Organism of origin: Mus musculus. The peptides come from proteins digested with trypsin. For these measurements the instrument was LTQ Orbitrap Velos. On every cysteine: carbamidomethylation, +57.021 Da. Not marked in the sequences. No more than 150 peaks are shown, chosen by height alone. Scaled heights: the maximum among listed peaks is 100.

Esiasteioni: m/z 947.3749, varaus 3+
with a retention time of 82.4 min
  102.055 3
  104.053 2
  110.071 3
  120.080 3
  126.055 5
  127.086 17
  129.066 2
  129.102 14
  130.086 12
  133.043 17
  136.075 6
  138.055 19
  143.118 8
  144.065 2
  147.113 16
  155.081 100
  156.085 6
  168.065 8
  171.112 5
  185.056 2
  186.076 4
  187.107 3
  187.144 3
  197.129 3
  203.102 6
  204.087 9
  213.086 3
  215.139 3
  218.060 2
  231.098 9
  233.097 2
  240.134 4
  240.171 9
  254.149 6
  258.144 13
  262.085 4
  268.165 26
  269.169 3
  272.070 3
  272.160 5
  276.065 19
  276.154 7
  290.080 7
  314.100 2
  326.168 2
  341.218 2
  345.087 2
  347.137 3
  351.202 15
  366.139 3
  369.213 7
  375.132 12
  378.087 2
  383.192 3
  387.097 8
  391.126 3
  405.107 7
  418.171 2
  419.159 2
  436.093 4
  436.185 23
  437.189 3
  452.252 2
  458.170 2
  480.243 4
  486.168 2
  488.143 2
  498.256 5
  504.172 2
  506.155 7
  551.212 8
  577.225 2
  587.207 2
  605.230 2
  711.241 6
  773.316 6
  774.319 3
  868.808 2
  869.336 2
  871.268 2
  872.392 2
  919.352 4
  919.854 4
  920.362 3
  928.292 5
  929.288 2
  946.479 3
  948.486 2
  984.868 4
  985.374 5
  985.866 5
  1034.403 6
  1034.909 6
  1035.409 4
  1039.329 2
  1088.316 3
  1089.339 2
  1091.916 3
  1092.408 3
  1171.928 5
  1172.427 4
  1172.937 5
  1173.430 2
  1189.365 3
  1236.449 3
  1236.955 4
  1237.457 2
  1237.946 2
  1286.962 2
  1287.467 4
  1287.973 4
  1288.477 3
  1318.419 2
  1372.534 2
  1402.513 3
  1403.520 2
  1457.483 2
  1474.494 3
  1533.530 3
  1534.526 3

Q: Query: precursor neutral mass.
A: The neutral mass is 2839.103 Da, from (m/z − 1.00728) × 3.

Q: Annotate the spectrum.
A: 147.11 y1+, 276.15 y2+, 436.19 y3+, 551.21 y4+, 711.24 y5+, 871.27 y6+, 928.29 y7+, 1088.32 y8+, 1189.37 y9+, 1318.42 y10+, 1474.49 y11+, 919.35 y14++, 984.87 y15++, 1034.40 y16++, 1091.92 y17++, 1171.93 y18++, 1236.45 y19++, 1286.96 y20++, 155.08 b2+, 268.17 b3+, 369.21 b4+, 498.26 b5+, 773.32 b7+, 872.39 b8+, 129.10 y1-H2O+, 130.09 y1-NH3+, 258.14 y2-H2O+, 418.17 y3-H2O+, 419.16 y3-NH3+, 1457.48 y11-NH3+, 351.20 b4-H2O+, 480.24 b5-H2O+, 127.09 a2+, 240.17 a3+, 341.22 a4+, 143.12 internal GL-CO, 171.11 internal GL, 187.14 internal LT-CO, 197.13 internal LT-H2O, 203.10 internal TE-CO, 213.09 internal TE-H2O, 215.14 internal LT, 218.06 internal CG, 231.10 internal TE, 233.10 internal MT, 254.15 internal GLT-H2O, 262.09 internal TC, 272.07 internal EC-H2O, 272.16 internal GLT, 276.07 internal CD, 290.08 internal EC, 375.13 internal CDV, 378.09 internal CGC, 387.10 internal ECD-H2O, 391.13 internal TEC, 405.11 internal ECD, 436.09 internal CCD, 504.17 internal ECDV, 506.16 internal TECD, 102.06 imm E, 104.05 imm M, 133.04 imm C(cam), 136.08 imm Y, 156.09 b2+ iso1, 269.17 b3+ iso1, 437.19 y3+ iso1, 774.32 b7+ iso1, 919.85 y14++ iso1, 920.36 y14++ iso2, 929.29 y7+ iso1, 985.37 y15++ iso1, 1034.91 y16++ iso1, 1035.41 y16++ iso2, 1092.41 y17++ iso1, 1172.43 y18++ iso1, 1172.94 y18++ iso2, 1173.43 y18++ iso3, 1236.96 y19++ iso1, 1237.46 y19++ iso2, 1287.47 y20++ iso1, 1287.97 y20++ iso2, 1288.48 y20++ iso3

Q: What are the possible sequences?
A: PGLTECDVMTYVRETCGCCDCEK
ID confidence: high